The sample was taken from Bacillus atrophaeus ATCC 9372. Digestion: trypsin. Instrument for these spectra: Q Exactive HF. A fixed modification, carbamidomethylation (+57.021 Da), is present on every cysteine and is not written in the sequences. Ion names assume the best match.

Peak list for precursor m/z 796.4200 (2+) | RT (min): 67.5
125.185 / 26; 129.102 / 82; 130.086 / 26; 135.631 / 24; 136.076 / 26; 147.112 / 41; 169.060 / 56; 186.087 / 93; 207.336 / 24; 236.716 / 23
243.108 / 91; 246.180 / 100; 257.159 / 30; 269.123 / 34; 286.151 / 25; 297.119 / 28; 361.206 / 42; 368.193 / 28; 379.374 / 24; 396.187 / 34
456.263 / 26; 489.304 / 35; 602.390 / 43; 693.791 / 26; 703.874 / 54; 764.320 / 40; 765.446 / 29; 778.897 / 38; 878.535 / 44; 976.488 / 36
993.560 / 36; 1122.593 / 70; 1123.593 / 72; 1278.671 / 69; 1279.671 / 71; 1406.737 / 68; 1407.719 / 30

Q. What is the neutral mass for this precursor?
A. 1590.825 Da, calculated as (m/z − 1.00728) × 2.

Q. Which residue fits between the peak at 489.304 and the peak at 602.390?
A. Gap of 113.086 observed, consistent with residue mass 113.084 for leucine or isoleucine (L/I).

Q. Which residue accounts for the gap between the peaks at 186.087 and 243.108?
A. The spacing of 57.021 matches glycine (G), whose residue mass is 57.021.

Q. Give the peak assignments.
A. 147.112 y1, 246.180 y2, 361.206 y3, 489.304 y4, 602.390 y5, 765.446 y6, 878.535 y7, 993.560 y8, 1122.593 y9, 1278.671 y11, 1406.737 y13, 703.874 y13^2, 186.087 b2, 243.108 b3, 129.102 y1-18, 130.086 y1-17, 169.060 b2-17, 297.119 b4-17, 136.076 imm(Y), 1123.593 y9 isotope, 1279.671 y11 isotope

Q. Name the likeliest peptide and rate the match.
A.
1. GQGAGVEDLYIKDVK [near certain, 99%]

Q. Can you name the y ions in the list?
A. y1, y2, y3, y4, y5, y6, y7, y8, y9, y11 and y13.

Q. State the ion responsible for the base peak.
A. m/z 246.180 represents y2, namely the last 2 residues (VK), charge 1+.